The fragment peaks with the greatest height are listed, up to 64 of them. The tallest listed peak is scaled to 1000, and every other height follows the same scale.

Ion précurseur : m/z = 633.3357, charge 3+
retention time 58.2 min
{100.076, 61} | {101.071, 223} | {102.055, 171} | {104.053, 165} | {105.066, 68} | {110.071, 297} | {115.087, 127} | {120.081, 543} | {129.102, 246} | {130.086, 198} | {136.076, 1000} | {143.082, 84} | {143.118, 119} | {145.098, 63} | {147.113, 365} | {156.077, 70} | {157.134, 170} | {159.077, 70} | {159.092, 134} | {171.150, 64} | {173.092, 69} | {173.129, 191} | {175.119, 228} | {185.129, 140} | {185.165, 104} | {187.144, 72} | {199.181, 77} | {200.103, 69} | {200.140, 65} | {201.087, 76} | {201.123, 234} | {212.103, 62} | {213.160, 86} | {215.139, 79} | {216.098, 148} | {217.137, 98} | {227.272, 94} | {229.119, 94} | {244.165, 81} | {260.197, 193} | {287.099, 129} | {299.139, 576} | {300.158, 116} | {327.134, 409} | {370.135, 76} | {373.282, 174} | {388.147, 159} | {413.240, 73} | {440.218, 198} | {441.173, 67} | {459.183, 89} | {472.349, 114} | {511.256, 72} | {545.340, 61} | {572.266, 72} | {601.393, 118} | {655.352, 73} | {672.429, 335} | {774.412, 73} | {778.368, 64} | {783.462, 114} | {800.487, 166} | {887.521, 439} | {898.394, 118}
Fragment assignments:
- 147.113: y1 +K
- 260.197: y2 +L
- 373.282: y3 +L
- 187.144: y3^2
- 472.349: y4 +V
- 601.393: y5 +E
- 672.429: y6 +A
- 800.487: y7 +Q
- 887.521: y8 +S
- 327.134: b2 +YY
- 440.218: b3 +L
- 511.256: b4 +A
- 898.394: b9
- 129.102: y1-H2O
- 130.086: y1-NH3
- 783.462: y7-NH3
- 299.139: a2
- 145.098: int AT-CO
- 157.134: int LA-CO
- 159.077: int TG
- 173.092: int AT
- 173.129: int IS-CO
- 185.129: int LA
- 185.165: int VL-CO
- 200.103: int QA
- 201.087: int AE
- 201.123: int IS
- 213.160: int VL
- 216.098: int SQ
- 229.119: int DI
- 287.099: int GGGD
- 300.158: int AEV
- 413.240: int AEVL
- 101.071: immonium Q
- 102.055: immonium E
- 136.076: immonium Y
Best match: YYLATGGGDISQAEVLLK (firm)
Modified residues: none
Molecular formula: C86H136N20O28
Matched intensity: 69%
Bonds covered: 12 of 17
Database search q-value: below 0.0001
Residues the ladder does not order: T5-D9

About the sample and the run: Enzymatic digestion was performed using trypsin. Ions fragmented via HCD.